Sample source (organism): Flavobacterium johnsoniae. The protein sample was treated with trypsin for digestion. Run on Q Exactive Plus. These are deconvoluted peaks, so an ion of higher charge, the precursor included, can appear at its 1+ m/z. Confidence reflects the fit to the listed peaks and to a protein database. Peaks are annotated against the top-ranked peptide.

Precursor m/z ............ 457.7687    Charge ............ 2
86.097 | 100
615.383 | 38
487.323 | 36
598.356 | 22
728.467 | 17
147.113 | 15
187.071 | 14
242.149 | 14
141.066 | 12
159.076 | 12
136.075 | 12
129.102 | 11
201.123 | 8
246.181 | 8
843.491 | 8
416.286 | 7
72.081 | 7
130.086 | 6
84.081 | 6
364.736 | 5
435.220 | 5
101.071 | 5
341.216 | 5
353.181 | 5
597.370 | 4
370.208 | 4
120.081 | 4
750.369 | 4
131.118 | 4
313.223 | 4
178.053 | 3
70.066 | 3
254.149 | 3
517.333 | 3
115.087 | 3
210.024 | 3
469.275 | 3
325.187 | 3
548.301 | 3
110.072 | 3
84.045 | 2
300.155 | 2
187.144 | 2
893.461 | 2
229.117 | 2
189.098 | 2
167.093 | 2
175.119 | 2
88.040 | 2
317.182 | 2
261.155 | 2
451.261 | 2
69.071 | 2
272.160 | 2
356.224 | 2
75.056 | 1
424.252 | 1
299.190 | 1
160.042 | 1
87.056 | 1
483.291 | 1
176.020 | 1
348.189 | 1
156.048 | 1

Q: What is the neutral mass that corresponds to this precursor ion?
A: Neutral mass = 2 × (m/z − 1.00728) = 913.523 Da.

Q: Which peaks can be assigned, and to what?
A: 147.113 y(1), 246.181 y(2), 416.286 y(4), 487.323 y(5), 615.383 y(6), 728.467 y(7), 364.736 y(7)^2+, 843.491 y(8), 187.071 b(2), 300.155 b(3), 129.102 y(1)-18, 130.086 y(1)-17, 598.356 y(6)-17, 356.224 y(7)-17^2+, 159.076 a(2), 272.160 a(3), 201.123 internal-DI-28, 229.117 internal-DI, 242.149 internal-IQ, 341.216 internal-AGLV, 370.208 internal-IQAG, 72.081 immonium V, 84.045 immonium Q-17, 84.081 immonium K-17, 86.097 immonium L/I, 88.040 immonium D, 101.071 immonium Q

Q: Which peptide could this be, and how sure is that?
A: ADIQAGLVK (confident)

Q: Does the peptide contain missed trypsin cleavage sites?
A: Count: 0.

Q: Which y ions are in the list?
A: y1, y2, y4, y5, y6, y7 and y8.